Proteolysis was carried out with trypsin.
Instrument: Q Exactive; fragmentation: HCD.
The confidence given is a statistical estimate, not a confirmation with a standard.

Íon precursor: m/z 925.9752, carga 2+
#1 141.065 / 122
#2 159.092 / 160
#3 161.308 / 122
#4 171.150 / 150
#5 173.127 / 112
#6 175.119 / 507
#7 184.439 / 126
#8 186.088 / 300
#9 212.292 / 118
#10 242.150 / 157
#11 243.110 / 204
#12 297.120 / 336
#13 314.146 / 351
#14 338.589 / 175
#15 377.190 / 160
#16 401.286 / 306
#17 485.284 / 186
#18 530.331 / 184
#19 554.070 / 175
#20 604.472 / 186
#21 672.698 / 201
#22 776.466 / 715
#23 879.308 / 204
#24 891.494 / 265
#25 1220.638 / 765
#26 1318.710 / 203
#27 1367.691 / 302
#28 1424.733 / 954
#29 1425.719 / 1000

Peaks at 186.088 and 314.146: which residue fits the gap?
Gap: 128.058 | Match: glutamine (Q) | Residue mass: 128.059

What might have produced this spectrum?
ANQLGFGSNADFVELLR - near certain, 99%

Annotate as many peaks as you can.
1220.638: y11, 776.466: y6, 175.119: y1, 314.146: b3, 297.120: b3-NH3, 401.286: y3, 1367.691: y12, 186.088: b2, 891.494: y7, 243.110: int NQ, 530.331: y4, 242.150: int QL

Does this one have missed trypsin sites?
No.

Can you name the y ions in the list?
y1, y3, y4, y6, y7, y11 and y12.

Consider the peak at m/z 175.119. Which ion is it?
The ion observed at m/z 175.119 is y1. It represents the last residue (R), charge 1+.

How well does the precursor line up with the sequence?
We calculate m/z 925.9734, so the error is +1.9 ppm.